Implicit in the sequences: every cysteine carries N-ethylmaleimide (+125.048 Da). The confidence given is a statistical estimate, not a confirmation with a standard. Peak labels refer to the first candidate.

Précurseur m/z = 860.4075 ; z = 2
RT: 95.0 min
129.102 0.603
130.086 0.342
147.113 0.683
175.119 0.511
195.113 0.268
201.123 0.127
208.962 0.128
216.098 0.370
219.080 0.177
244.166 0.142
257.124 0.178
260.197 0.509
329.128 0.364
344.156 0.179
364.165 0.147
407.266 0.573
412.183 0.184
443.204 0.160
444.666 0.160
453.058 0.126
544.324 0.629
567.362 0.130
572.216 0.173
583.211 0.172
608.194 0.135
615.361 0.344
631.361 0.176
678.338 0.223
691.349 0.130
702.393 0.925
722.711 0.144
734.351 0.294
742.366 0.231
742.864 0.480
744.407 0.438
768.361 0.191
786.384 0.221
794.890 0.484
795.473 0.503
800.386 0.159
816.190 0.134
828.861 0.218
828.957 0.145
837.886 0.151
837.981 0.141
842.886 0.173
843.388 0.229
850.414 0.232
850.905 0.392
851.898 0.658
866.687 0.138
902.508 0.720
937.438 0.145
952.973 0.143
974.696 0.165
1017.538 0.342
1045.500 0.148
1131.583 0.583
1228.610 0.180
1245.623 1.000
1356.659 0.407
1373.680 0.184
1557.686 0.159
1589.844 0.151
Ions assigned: 147.113 = y1; 260.197 = y2; 407.266 = y3; 544.324 = y4; 615.361 = y5; 702.393 = y6; 902.508 = y8; 1017.538 = y9; 1131.583 = y10; 1245.623 = y11; 1373.680 = y12; 794.890 = y14++; 219.080 = b2; 129.102 = y1-H2O; 130.086 = y1-NH3; 1356.659 = y12-NH3; 678.338 = y12-H2O++; 742.366 = y13-H2O++; 742.864 = y13-NH3++; 786.384 = y14-NH3++; 329.128 = b3-H2O; 572.216 = b5-NH3; 851.898 = prec-NH3++; 201.123 = int. SI; 216.098 = int. SQ; 257.124 = int. QQ; 344.156 = int. SQQ; 443.204 = int. SAHF
Possible sequences:
1. MSQQNNDSISAHFIK [0.99]
Formula: C72H114N22O25S | Monoisotopic mass: 1718.8046 Da | Backbone bonds with an ion: 13 of 14 | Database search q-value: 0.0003 | Measured neutral mass: 1718.800 Da | Order not shown by the fragments: S8-I9

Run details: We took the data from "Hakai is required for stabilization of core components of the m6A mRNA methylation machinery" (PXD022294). The sample derives from Drosophila melanogaster. Proteins were proteolysed with trypsin. The spectra come from Q Exactive Plus, and fragmentation was by HCD.